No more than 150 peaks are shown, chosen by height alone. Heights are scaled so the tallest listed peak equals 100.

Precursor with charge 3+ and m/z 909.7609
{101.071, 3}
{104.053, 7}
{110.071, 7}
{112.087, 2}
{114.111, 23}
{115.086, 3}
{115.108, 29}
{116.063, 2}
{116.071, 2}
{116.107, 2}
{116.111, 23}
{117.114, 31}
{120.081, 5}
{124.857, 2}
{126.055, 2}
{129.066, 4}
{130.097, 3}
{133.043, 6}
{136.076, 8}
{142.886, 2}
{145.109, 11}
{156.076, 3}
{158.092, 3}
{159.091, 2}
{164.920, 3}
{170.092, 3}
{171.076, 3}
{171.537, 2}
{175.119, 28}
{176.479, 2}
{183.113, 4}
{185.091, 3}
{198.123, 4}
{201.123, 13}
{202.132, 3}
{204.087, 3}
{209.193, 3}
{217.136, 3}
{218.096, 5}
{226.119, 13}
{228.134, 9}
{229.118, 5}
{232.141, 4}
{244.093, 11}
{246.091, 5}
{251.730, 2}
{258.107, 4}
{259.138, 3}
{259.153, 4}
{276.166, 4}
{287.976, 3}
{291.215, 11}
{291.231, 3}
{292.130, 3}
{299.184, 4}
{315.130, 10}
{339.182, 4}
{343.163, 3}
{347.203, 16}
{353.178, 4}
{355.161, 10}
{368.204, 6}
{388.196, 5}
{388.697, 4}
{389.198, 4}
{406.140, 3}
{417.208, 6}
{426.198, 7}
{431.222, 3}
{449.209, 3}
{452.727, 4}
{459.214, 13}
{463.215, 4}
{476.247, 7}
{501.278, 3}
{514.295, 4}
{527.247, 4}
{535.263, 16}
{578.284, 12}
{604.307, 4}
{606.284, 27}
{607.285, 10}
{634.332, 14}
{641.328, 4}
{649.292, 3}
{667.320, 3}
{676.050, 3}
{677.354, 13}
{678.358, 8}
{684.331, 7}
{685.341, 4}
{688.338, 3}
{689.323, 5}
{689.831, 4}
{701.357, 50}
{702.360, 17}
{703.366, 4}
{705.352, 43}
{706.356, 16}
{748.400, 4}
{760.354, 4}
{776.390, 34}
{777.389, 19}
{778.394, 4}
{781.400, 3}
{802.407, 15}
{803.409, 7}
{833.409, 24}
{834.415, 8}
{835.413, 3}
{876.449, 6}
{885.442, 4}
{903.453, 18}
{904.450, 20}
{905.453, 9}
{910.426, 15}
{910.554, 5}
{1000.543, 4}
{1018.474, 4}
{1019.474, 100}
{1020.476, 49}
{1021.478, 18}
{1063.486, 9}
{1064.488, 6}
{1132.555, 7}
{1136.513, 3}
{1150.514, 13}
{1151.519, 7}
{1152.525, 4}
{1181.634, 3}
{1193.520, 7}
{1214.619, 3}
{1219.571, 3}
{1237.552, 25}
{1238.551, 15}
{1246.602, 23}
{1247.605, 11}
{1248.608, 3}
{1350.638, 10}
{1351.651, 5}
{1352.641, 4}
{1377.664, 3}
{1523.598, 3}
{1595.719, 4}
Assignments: y1 at 175.119, y2 at 276.166, y3 at 347.203, y4 at 476.247, y5 at 604.307, y6 at 701.357, y7 at 802.407, y8 at 903.453, y9 at 1063.486, y10 at 1150.514, y11 at 1237.552, y12 at 1350.638, y14 at 1595.719, b2 at 299.184, b3 at 459.214, b4 at 606.284, b5 at 705.352, b6 at 776.390, b7 at 833.409, b8 at 904.450, b9 at 1019.474, b10 at 1132.555, b11 at 1246.602, y1-17 at 158.092, y2-17 at 259.138, y6-17 at 684.331, y8-18 at 885.442, a3 at 431.222, a5 at 677.354, a8 at 876.449, int AG at 129.066, int LS-18 at 183.113, int PQ-28 at 198.123, int LS at 201.123, int NM-28 at 218.096, int PQ at 226.119, int IN at 228.134, int DI at 229.118, int GAD at 244.093, int NM at 246.091, int QE at 258.107, int AGAD at 315.130, int DIN at 343.163, int PQE at 355.161, int PQEA at 426.198, int PQEAT at 527.247, Imm-Q at 101.071, Imm-M at 104.053, Imm-R-17 at 112.087, Imm-F at 120.081, Imm-C(cam) at 133.043, intact tag at 145.109, tag reporter at 114.111, tag reporter at 115.108, tag reporter at 116.107, tag reporter at 116.111, tag reporter at 117.114, b4 iso1 at 607.285, a5 iso1 at 678.358, y6 iso1 at 702.360, y6 iso2 at 703.366, b5 iso1 at 706.356, b6 iso1 at 777.389, b6 iso2 at 778.394, y7 iso1 at 803.409, b7 iso1 at 834.415, b7 iso2 at 835.413, b8 iso1 at 905.453, b9 iso1 at 1020.476, b9 iso2 at 1021.478, y9 iso1 at 1064.488, y10 iso1 at 1151.519, y10 iso2 at 1152.525, y11 iso1 at 1238.551, b11 iso1 at 1247.605, b11 iso2 at 1248.608, y12 iso1 at 1351.651
Interpretation: [+144.1021]-PGC[+57.0215]FVAGADINMLSSC[+57.0215]TTPQEATR, 99%
Calculated monoisotopic mass: 2726.2584 Da
Share of listed intensity explained: 78%
Cleavages seen: 22 of 23
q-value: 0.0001
Taxon: Mus musculus
Measured neutral mass: 2726.261 Da
Order not fixed by the main ion series: P1-G2

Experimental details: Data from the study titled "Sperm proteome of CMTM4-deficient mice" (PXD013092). The sample originates from Mus musculus. Sample details: material: sperm; itraq mix: Cmtm4 knockout and wild type. Digestion was done with trypsin. Mass spectrometer: Q Exactive.